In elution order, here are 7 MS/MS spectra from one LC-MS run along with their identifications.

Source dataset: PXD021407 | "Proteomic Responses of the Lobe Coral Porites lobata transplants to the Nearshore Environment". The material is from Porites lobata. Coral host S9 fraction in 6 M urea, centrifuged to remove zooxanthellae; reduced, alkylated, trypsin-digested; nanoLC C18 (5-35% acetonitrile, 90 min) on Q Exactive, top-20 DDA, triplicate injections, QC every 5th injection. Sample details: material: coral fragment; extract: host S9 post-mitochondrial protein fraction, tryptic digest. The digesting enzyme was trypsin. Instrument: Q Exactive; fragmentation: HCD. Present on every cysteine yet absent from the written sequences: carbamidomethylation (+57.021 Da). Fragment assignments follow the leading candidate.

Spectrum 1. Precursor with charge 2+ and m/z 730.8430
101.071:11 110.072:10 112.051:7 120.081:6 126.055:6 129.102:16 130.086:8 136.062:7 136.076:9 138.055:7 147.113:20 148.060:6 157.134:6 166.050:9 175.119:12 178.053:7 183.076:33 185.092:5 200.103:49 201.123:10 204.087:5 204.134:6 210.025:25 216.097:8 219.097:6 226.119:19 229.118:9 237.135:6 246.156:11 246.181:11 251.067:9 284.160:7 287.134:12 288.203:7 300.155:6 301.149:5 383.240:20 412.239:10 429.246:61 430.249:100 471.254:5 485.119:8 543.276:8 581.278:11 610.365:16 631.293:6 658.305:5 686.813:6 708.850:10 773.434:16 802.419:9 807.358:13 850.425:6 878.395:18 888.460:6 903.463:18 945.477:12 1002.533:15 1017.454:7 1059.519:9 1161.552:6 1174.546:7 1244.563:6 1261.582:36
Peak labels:
147.11	y1 +K
246.18	y2 +V
383.24	y3 +H
610.37	y6 +GGI
773.43	y7 +Y
888.46	y8 +D
945.48	y9 +G
1059.52	y10 +N
1174.55	y11 +D
1261.58	y12 +S
631.29	y12(2+)
200.10	b2 +AQ
287.13	b3 +S
129.10	y1-H2O
130.09	y1-NH3
1244.56	y12-NH3
686.81	y13-NH3(2+)
183.08	b2-NH3
101.07	Q immonium
110.07	H immonium
136.08	Y immonium
Candidate: AQSDNGDYGGIHVK, probability 0.99
Modified residues: none | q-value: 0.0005 | Protein's organism: Porites lobata | Residues the ladder does not order: A1-Q2, G9-I11

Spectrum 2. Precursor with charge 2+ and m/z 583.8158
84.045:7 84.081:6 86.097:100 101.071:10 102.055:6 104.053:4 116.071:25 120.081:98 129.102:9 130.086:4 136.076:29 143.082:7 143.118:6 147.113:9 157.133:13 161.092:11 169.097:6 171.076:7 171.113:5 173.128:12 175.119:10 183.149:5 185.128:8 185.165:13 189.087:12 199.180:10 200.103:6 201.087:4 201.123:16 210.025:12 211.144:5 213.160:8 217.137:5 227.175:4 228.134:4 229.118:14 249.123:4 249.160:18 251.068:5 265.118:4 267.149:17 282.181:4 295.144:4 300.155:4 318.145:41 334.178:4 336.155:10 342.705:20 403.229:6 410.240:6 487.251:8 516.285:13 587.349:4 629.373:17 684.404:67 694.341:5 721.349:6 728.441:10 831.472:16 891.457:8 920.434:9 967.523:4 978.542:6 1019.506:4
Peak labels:
147.11	y1 +K
403.23	y4 +QGA
587.35	y6 +AL
684.40	y7 +P
342.71	y7(2+)
831.47	y8 +F
978.54	y9 +F
189.09	b2 +ST
336.16	b3 +F
129.10	y1-H2O
130.09	y1-NH3
201.12	y2-NH3
171.08	b2-H2O
318.15	b3-H2O
161.09	a2
157.13	int AL-CO
169.10	int PA
185.13	int AL
249.12	int TF
267.15	int FF-CO
282.18	int PAL
295.14	int FF
410.24	int PALQ
84.05	Q-NH3 immonium
84.08	K-NH3 immonium
86.10	L/I immonium
101.07	Q immonium
120.08	F immonium
Candidate: STFFPALQGAK, probability 0.99
Modified residues: none | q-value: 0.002 | Protein's organism: Porites lobata | Residues the ladder does not order: S1-T2, A6-L7, Q8-A10

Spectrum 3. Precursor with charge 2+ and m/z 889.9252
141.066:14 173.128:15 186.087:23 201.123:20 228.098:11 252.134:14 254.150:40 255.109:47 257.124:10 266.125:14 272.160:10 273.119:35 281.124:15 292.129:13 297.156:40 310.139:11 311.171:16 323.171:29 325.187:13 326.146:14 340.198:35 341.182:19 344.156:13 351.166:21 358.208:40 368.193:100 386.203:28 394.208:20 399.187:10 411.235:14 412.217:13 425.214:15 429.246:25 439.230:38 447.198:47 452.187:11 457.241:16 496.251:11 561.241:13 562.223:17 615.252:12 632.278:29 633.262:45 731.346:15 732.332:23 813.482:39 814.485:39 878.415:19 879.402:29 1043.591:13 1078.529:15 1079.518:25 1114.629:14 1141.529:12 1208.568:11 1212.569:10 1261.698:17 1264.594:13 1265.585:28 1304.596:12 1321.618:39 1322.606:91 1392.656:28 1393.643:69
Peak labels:
310.14	y2 +QY
447.20	y3 +H
562.22	y4 +N[Deamidated]
633.26	y5 +A
732.33	y6 +V
879.40	y7 +F
1079.52	y9 +SL
1208.57	y10 +E
1265.59	y11 +G
1322.61	y12 +G
1393.64	y13 +A
186.09	b3 +GGA
273.12	b4 +S
386.20	b5 +L
457.24	b6 +A
292.13	y2-H2O
1304.60	y12-H2O
255.11	b4-H2O
368.19	b5-H2O
439.23	b6-H2O
496.25	b7-H2O
358.21	a5
429.25	a6
173.13	int SL-CO
201.12	int SL
254.15	int ASL-H2O
266.13	int HQ
272.16	int ASL
452.19	int AN[Deamidated]HQ
Candidate: GGASLAGGESLFVAN[Deamidated]HQY, probability 0.95
Modified residues: deamidation on N15 | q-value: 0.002 | Protein's organism: Porites lobata | Residues the ladder does not order: G1-A3, S10-L11, Q17-Y18

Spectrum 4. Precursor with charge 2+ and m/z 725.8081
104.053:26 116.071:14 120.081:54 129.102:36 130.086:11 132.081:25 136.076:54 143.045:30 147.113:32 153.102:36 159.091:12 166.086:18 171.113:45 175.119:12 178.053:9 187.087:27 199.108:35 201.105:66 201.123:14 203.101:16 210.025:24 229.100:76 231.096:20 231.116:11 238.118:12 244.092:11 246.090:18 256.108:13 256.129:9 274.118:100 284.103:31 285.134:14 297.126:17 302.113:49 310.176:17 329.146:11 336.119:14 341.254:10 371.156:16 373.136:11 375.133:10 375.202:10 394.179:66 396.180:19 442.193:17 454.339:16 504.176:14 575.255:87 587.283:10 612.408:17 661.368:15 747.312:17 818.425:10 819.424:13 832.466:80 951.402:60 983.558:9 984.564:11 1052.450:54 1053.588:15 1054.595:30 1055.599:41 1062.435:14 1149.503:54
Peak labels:
147.11	y1 +K
310.18	y2 +Y
587.28	y4 +NY
747.31	y5 +C
951.40	y7 +GF
1052.45	y8 +T
1149.50	y9 +P
575.26	y9(2+)
302.11	b2 +DW
129.10	y1-H2O
130.09	y1-NH3
284.10	b2-H2O
274.12	a2
238.12	int PTG-H2O
256.13	int PTG
120.08	F immonium
136.08	Y immonium
159.09	W immonium
Candidate: DWPTGFCNYYK, probability 0.99
Modified residues: only the fixed ones | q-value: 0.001 | Protein's organism: Porites lobata | Residues the ladder does not order: D1-W2, G5-F6, N8-Y9

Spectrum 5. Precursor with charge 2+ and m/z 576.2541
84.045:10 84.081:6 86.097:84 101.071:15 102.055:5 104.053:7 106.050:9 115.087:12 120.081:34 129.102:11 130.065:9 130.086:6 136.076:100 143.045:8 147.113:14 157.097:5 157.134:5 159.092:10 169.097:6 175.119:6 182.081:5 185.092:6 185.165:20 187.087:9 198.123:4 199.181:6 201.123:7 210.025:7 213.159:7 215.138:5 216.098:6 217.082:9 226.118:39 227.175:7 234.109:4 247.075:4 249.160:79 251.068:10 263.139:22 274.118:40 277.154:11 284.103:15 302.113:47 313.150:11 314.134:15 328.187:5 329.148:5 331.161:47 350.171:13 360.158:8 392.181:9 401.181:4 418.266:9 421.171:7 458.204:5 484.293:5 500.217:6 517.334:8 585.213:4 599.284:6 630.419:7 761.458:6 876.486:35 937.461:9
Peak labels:
106.05	y1 +S
234.11	y2 +Q
331.16	y3 +P
302.11	b2 +DW
401.18	b3 +V
458.20	b4 +G
216.10	y2-H2O
217.08	y2-NH3
313.15	y3-H2O
314.13	y3-NH3
284.10	b2-H2O
274.12	a2
421.17	int GFDT
84.05	Q-NH3 immonium
101.07	Q immonium
120.08	F immonium
159.09	W immonium
Candidate: DWVGFDTPQS, probability 0.99
Modified residues: none | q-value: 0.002 | Protein's organism: Porites lobata | Residues the ladder does not order: D1-W2, F5-T7

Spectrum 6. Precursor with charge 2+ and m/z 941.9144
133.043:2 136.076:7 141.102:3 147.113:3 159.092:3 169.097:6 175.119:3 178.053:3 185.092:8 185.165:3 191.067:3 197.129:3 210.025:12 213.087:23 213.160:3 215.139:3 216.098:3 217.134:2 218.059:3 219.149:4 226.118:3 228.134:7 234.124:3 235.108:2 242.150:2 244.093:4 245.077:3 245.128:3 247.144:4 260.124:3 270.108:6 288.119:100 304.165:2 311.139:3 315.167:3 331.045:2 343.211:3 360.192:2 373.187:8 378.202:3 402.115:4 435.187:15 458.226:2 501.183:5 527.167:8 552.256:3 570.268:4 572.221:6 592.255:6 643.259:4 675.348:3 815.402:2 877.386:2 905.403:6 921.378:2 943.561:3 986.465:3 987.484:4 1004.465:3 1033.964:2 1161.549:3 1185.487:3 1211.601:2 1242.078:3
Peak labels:
191.07	y2 +DG
288.12	y3 +P
435.19	y4 +F
247.14	b2 +VF
304.17	b3 +G
675.35	b7
905.40	b9 +DD
1004.47	b10 +V
270.11	y3-H2O
373.19	b4-H2O
986.47	b10-H2O
219.15	a2
185.09	int PD-CO
213.09	int PD
216.10	int SQ
217.13	int FP-CO
218.06	int GC
228.13	int LN
245.13	int FP
133.04	C(cam) immonium
Candidate: VFGSQGVDDVGCLNFPDG, probability 0.90
Modified residues: only the fixed ones | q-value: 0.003 | Protein's organism: Porites lobata | Residues the ladder does not order: V1-F2, S4-V7, G11-N14, D17-G18

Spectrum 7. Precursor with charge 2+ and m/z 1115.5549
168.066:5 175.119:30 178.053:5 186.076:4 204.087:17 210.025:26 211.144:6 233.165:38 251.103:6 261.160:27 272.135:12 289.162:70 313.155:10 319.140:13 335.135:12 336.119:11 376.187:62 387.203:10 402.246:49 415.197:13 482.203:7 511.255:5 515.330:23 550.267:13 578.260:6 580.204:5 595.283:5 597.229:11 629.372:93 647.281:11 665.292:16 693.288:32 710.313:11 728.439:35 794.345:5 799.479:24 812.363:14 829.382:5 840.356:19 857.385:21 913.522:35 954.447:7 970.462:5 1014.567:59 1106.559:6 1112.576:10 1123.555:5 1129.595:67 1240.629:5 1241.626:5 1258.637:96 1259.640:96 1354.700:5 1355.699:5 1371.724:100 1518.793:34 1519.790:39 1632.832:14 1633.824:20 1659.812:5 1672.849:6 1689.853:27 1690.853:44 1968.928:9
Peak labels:
175.12	y1 +R
289.16	y2 +N
402.25	y3 +I
515.33	y4 +L
629.37	y5 +N
728.44	y6 +V
799.48	y7 +A
913.52	y8 +N
1014.57	y9 +T
1129.60	y10 +D
1258.64	y11 +E
1371.72	y12 +L
1518.79	y13 +F
1632.83	y14 +N
1689.85	y15 +G
261.16	b2 +LF
376.19	b3 +D
710.31	b6 +YGN
857.39	b7 +F
970.46	b8 +L
272.14	y2-NH3
1112.58	y10-NH3
1240.63	y11-H2O
1354.70	y12-NH3
578.26	b5-H2O
693.29	b6-NH3
840.36	b7-NH3
233.17	a2
829.38	a7
319.14	int GNF
335.14	int YGN
336.12	int DYG
482.20	int YGNF
1241.63	y11-H2O M+1
1259.64	y11 M+1
1355.70	y12-NH3 M+1
1519.79	y13 M+1
1633.82	y14 M+1
1690.85	y15 M+1
Candidate: LFDYGNFLEDTNAVNLINR selected as M+2, probability 0.99
Modified residues: none | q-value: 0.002 | Protein's organism: Porites lobata | Residues the ladder does not order: L1-F2